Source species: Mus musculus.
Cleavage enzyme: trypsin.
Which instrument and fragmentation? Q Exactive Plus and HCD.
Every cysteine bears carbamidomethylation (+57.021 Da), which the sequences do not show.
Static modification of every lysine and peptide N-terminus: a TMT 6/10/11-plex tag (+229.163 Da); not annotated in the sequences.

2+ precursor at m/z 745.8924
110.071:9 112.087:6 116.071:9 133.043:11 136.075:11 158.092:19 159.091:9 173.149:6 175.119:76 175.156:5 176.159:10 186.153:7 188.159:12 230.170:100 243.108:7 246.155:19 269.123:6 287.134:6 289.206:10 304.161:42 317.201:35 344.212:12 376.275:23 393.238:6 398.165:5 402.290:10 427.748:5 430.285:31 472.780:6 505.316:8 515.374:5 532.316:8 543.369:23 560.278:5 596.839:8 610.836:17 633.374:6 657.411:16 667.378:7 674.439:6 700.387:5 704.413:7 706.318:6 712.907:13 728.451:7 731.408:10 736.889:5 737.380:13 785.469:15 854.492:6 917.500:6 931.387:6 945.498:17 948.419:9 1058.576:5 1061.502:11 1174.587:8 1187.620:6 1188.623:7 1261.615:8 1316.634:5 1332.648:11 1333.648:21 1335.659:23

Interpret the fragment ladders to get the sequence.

The 2+ precursor at m/z 745.8924 corresponds to a neutral mass of 1489.770 Da.

y series, read from the C-terminus, beginning at water plus a proton (19.018):
y1 175.119: +156.101 = R
y2 304.161: +129.042 = E
y 706.318: +402.157 = residues not identified by this step
y 948.419: +242.101 = a gap consistent with N + Q
y 1061.502: +113.083 = L/I
y 1174.587: +113.085 = L/I
The last y ion falls 316.19 short of MH+, which corresponds to S with the terminal +229.16

The b series goes from the N-terminus, and its starting value is a proton (1.007):
b1 317.201: +316.194 = S with the terminal +229.16
b2 430.285: +113.084 = L/I
b3 543.369: +113.084 = L/I
b4 657.411: +114.042 = N
b5 785.469: +128.058 = Q
b6 945.498: +160.029 = C(+57.02)
b7 1058.576: +113.078 = L/I
b8 1187.620: +129.044 = E
Delta (MH+ - H2O - last b): 285.15 = a gap consistent with E + R, or V + W

Peptide match SLLNQCIEER; calc. mass 1489.776 Da. Caveat: nothing in these steps tells L from I.

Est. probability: 99%
Peak identities:
y1: 175.12
y2: 304.16
y5: 706.32
y7: 948.42
y8: 1061.50
y9: 1174.59
b1: 317.20
b2: 430.29
b3: 543.37
b4: 657.41
b5: 785.47
b6: 945.50
b7: 1058.58
b8: 1187.62
y1-NH3: 158.09
y2-NH3: 287.13
y7-NH3: 931.39
a1: 289.21
a2: 402.29
a3: 515.37
a6: 917.50
parent-H2O^2: 736.89
parent-NH3^2: 737.38
int. NQ: 243.11
imm. R-NH3: 112.09
imm. C(cam): 133.04
whole tag: 230.17
b8 13C: 1188.62